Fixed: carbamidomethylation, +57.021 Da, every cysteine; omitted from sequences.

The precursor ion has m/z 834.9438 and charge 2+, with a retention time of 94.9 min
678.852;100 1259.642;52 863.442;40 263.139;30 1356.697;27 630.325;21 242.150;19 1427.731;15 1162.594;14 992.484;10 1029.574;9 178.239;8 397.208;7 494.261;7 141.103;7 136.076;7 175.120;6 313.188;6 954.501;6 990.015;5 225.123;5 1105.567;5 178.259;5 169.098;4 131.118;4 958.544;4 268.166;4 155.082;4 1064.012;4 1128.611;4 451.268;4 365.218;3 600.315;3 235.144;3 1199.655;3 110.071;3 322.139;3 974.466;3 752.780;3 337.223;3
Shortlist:
1. LQAPPGLEPWELYR (high)
Precursor error: +3.5 ppm
Backbone bonds with an ion: 9 of 13
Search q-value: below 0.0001
Protein: aminodeoxychorismate synthase (Moth_2108, Q2RGN9)
Protein's organism: Moorella thermoacetica
Precursor neutral mass: 1667.873 Da
Residues the ladder does not order: L1-Q2, P9-E11, L12-Y13
Peaks accounted for: 175.120 -> y1, 451.268 -> y3, 863.442 -> y6, 992.484 -> y7, 1105.567 -> y8, 1162.594 -> y9, 1259.642 -> y10, 630.325 -> y10^2+, 1356.697 -> y11, 678.852 -> y11^2+, 1427.731 -> y12, 242.150 -> b2, 313.188 -> b3, 974.466 -> y7-H2O, 225.123 -> b2-NH3, 141.103 -> internal-AP-CO, 155.082 -> internal-PG, 169.098 -> internal-AP, 268.166 -> internal-PGL, 365.218 -> internal-PPGL, 397.208 -> internal-PGLE, 494.261 -> internal-PPGLE, 136.076 -> Imm-Y

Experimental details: Sample species: Moorella thermoacetica ATCC 39073. Experimental condition: strain: ATCC 39073. The protease used was trypsin. Instrument: Orbitrap Fusion Lumos, HCD.